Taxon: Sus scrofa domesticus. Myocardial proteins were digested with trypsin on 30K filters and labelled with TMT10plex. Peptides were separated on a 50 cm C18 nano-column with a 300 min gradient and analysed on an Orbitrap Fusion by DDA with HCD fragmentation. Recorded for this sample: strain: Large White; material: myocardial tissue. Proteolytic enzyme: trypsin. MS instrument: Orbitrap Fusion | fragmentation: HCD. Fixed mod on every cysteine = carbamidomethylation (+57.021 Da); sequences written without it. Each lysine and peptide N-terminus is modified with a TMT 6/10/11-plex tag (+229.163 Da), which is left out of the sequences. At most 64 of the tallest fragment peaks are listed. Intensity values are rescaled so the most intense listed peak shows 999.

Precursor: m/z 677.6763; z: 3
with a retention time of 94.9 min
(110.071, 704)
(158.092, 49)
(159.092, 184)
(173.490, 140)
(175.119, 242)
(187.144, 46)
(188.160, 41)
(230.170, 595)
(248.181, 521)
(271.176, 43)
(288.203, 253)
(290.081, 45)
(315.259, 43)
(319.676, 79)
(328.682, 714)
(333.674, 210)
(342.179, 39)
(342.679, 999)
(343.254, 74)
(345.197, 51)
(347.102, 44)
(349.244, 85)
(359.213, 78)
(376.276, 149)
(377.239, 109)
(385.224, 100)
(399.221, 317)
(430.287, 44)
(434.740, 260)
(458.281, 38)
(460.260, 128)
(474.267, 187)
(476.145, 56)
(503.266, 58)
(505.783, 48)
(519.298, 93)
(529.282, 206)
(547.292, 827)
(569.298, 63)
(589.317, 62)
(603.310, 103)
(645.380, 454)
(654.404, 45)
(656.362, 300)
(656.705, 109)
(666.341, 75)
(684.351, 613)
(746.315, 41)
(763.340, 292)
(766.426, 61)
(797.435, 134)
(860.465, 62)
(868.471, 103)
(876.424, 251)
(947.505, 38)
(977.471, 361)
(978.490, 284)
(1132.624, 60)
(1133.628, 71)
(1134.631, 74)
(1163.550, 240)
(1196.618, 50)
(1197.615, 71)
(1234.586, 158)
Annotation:
- b4^2, 342.679
- b3, 547.292
- immonium H, 110.071
- b4, 684.351
- tag ion, 230.170
- y8, 977.471
- b5^2, 399.221
- y6, 763.340
- b6^2, 434.740
- y2, 288.203
- y7, 876.424
- y1, 175.119
- y9, 1163.550
- b4-18^2, 333.674
- b3-18, 529.282
- y4, 474.267
- immonium W, 159.092
- y10, 1234.586
- b5, 797.435
- b2, 460.260
- b6, 868.471
- y5, 603.310
- a3, 519.298
- b1, 359.213
- b4-18, 666.341
- b8-18^2, 569.298
- internal CEGE, 476.145
- y1-17, 158.092
- internal CE, 290.081
- internal CEG, 347.102
- y2-17, 271.176
- y6-17, 746.315
Sequences that fit:
- ETSHLAWTICEGELR, 99%
Chemical formula: C85[13C]4H140N23[15N]O28S
Error: -1.2 ppm
Explained intensity: 66%
Bonds covered: 13 of 14
Measured neutral mass: 2030.007 Da